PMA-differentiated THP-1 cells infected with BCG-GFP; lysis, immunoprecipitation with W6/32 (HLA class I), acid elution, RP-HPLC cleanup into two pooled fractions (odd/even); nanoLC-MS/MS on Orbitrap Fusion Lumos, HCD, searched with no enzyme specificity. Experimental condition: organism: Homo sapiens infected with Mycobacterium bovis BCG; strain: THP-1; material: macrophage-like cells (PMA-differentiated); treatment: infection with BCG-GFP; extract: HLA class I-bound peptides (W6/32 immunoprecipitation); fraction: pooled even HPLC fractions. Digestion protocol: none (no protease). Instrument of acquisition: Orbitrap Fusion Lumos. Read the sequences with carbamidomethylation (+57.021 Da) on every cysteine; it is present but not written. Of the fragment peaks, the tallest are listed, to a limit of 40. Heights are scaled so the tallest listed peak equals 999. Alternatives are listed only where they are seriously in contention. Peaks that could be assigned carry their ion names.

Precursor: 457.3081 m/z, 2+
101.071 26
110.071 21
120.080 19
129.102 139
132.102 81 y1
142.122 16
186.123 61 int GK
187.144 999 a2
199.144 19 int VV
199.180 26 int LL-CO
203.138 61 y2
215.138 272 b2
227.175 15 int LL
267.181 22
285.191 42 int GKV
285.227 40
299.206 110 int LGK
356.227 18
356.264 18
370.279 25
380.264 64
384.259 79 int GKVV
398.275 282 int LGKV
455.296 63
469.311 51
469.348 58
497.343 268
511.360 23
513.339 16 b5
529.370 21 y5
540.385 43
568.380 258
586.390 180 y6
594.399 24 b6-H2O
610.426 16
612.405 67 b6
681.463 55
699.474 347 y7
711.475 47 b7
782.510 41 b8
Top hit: TLLGKVVAL
P(correct): 0.99
Monoisotopic mass: 912.6008 Da
Precursor error: +0.9 ppm
Bonds covered: 7 of 8
Protein: Telomere length regulation protein TEL2 homolog (TELO2, Q9Y4R8)
Residues whose order the peaks leave open: T1-L2